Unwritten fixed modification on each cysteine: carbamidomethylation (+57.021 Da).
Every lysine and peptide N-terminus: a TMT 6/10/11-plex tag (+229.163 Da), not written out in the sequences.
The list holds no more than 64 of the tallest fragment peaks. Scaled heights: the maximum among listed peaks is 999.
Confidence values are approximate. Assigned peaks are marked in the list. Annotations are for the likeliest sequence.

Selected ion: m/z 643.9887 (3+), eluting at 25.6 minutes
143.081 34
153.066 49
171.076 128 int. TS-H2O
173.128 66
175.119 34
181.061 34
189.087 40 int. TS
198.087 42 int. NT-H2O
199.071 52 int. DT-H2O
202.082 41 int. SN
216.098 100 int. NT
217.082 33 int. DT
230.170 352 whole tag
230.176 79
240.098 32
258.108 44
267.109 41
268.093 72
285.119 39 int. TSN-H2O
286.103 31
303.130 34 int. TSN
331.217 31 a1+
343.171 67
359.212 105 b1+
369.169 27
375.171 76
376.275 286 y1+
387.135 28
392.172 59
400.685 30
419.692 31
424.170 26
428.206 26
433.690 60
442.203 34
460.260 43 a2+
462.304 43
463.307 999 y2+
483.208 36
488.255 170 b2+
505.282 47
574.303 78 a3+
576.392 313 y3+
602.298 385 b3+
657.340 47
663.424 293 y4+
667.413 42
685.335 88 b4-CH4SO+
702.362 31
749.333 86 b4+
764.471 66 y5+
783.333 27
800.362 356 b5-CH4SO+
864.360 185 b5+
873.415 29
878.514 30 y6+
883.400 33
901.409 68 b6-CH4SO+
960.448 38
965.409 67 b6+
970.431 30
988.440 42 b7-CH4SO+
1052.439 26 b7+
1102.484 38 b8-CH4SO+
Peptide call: EENM(ox)DTSNTSISK
Probability: 0.99
Modifications: oxidation on M4; Elemental formula: C72[13C]8H134N18[15N]2O32S; Explained intensity: 77%; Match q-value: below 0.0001; Protein match: La-related protein 7 (LARP7, Q4G0J3); Taxon: Homo sapiens; Neutral mass: 1928.944 Da; Residues the ladder does not order: none

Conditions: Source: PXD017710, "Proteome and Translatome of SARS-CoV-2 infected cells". Sample organism: Homo sapiens. Conditions of this sample: run type: fraction series; material: cells; fraction: 2. Protein cleavage by trypsin. Acquisition details: instrument Q Exactive HF, fragmentation HCD.